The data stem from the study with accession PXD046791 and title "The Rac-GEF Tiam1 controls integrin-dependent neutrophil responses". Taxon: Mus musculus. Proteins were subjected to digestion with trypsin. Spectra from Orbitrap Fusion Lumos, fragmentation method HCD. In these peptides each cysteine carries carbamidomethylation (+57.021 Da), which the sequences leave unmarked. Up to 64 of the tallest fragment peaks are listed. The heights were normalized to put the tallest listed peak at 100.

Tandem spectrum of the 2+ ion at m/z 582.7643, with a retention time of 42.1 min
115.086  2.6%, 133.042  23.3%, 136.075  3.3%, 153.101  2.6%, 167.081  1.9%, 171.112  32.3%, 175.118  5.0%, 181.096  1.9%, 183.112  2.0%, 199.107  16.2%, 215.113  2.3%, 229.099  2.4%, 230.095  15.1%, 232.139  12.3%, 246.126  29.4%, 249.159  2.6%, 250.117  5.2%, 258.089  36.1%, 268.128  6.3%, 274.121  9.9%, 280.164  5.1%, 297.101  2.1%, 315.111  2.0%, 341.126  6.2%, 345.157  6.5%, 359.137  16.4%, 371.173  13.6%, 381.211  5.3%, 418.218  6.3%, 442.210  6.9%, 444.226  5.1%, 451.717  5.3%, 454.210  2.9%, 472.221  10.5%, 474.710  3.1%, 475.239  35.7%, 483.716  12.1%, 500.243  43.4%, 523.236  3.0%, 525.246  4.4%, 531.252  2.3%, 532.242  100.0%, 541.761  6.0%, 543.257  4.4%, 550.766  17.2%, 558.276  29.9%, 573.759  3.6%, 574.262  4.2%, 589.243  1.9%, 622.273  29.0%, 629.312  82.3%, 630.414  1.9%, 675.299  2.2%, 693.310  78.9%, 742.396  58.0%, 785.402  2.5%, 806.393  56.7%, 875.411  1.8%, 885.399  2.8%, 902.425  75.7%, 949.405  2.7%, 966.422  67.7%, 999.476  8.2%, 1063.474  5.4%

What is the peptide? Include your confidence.
TPCLAM[+15.9949]GWGR
Probability: 0.99

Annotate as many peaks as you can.
133.04 -> imm. C(cam); 171.11 -> a2; 175.12 -> y1; 181.10 -> b2-H2O; 199.11 -> b2; 215.11 -> y2-NH3; 230.10 -> int. PC-CO; 232.14 -> y2; 246.13 -> int. CL-CO; 258.09 -> int. PC; 274.12 -> int. CL; 341.13 -> b3-H2O; 345.16 -> int. CLA; 359.14 -> b3; 371.17 -> int. PCL; 418.22 -> y3; 442.21 -> int. PCLA; 444.23 -> a4; 451.72 -> y8-CH4SO(2+); 454.21 -> b4-H2O; 472.22 -> b4; 475.24 -> y4; 483.72 -> y8(2+); 500.24 -> y9-CH4SO(2+); 525.25 -> b5-H2O; 532.24 -> y9(2+); 543.26 -> b5; 550.77 -> prec-CH4SO(2+); 558.28 -> y5-CH4SO; 573.76 -> prec-H2O(2+); 574.26 -> prec-H2O(2+)+i; 589.24 -> int. PCLAM[+15.9949]; 622.27 -> y5; 629.31 -> y6-CH4SO; 693.31 -> y6; 742.40 -> y7-CH4SO; 806.39 -> y7; 902.43 -> y8-CH4SO; 949.41 -> y8-NH3; 966.42 -> y8; 999.48 -> y9-CH4SO; 1063.47 -> y9

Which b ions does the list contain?
b2, b3, b4 and b5.

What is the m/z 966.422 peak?
The ion observed at m/z 966.422 is y8. It represents the last 8 residues (CLAMGWGR), charge 1+.

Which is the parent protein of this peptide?
Neutrophil elastase (Elane, Q3UP87), residues 148 to 157; the same sequence is also encoded elsewhere (other genes: 1).